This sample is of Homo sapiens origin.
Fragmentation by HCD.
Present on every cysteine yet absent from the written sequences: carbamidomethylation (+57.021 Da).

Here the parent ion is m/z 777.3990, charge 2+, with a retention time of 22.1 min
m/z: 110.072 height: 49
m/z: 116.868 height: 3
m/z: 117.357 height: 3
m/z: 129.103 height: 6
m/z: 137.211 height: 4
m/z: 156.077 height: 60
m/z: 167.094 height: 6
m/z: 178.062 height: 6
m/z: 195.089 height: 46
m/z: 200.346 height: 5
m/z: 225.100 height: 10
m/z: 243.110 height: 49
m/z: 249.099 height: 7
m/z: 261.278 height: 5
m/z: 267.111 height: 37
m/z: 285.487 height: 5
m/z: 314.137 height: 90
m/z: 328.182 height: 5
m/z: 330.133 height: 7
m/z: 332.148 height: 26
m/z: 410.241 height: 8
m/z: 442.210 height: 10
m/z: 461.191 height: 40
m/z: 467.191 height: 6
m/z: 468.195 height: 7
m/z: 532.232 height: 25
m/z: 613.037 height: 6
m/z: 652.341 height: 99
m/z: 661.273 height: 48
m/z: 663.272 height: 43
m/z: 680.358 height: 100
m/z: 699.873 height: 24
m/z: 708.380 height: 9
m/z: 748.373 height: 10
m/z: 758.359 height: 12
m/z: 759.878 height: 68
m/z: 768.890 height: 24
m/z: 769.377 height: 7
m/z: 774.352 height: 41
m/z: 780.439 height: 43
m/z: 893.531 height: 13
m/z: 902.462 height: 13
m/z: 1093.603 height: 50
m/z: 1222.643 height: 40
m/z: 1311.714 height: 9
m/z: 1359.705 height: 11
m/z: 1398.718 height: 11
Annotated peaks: 156.077 [y(1) +H], 243.110 [y(2) +S], 442.210 [y(4) +AQ], 652.341 [y(6) +PL], 780.439 [y(7) +K], 893.531 [y(8) +I], 1093.603 [y(10) +AE], 1222.643 [y(11) +E], 1359.705 [y(12) +H], 680.358 [y(12)++], 195.089 [b(2) +GH], 332.148 [b(3) +H], 461.191 [b(4) +E], 532.232 [b(5) +A], 661.273 [b(6) +E], 774.352 [b(7) +I], 902.462 [b(8) +K], 1398.718 [b(13)], 699.873 [b(13)++], 225.100 [y(2)-H2O], 314.137 [b(3)-H2O], 167.094 [a(2)], 768.890 [prec-NH3++], 249.099 [int HE-H2O], 267.111 [int HE], 330.133 [int EAE], 410.241 [int PLAQ], 467.191 [int HEAE], 110.072 [H immonium]
Call: GHHEAEIKPLAQSH, probability 0.99
Calculated mass: 1552.7746 Da; Intensity explained: 82%; Cleavages seen: 10 of 13; Protein match: Myoglobin (MB, P02144); Residues: 81-94; Species: Homo sapiens; Precursor neutral mass: 1552.783 Da; Order taken from the database: G1-H2, P9-L10, A11-Q12